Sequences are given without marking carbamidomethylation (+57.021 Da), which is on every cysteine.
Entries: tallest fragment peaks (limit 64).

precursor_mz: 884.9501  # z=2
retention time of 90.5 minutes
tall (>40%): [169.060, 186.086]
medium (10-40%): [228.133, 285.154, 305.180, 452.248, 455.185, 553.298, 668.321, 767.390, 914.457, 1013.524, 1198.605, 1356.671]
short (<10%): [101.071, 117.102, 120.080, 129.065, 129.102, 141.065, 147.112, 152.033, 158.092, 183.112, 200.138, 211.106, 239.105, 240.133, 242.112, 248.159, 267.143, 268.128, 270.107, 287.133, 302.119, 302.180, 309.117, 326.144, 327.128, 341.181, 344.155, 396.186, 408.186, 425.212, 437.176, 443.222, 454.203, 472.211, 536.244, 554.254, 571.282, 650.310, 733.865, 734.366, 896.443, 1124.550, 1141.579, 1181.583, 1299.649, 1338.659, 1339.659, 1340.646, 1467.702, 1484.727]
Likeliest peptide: GQVQGTGQVFVDTFGTK
Confidence in the match: 99%
Other contenders: none in contention
Modifications: none
Formula: C78H121N21O26
Theoretical neutral mass: 1767.8792 Da
Mass error: +3.7 ppm
Intensity explained: 83%
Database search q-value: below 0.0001
Annotation: 186.086 b2, 169.060 b2-NH3, 914.457 y8, 1356.671 y13, 668.321 y6, 285.154 b3, 1198.605 y11, 1013.524 y9, 553.298 y5, 228.133 QV internal, 305.180 y3, 767.390 y7, 452.248 y4, 1299.649 y12, 734.366 y14-H2O^2+ isotope, 733.865 y14-H2O^2+, 554.254 b6-NH3, 1467.702 y14-NH3, 287.133 QGT internal, 147.112 y1, 1339.659 y13-H2O isotope, 344.155 QGTG internal, 101.071 imm Q, 1141.579 y10, 129.102 y1-H2O, 268.128 b3-NH3, 1338.659 y13-H2O, 396.186 b4-NH3, 1484.727 y14, 120.080 imm F, 158.092 a2, 571.282 b6, 248.159 y2, 1124.550 y10-NH3, 267.143 b3-H2O, 1181.583 y11-NH3, 650.310 y6-H2O, 200.138 QV-CO internal, 896.443 y8-H2O

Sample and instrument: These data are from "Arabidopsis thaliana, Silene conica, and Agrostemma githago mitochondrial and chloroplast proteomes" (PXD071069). Conditions of this sample: organism: Arabidopsis thaliana; strain: Col-0; material: purified chloroplasts from rosette leaves; time: about 9 weeks after sowing; medium: potting mix, short day (10 h light); extract: PreOmics iST lysis, S-trap tryptic digest. Enzyme used for proteolysis: trypsin. Mass spectrometer Q Exactive HF, fragmentation HCD.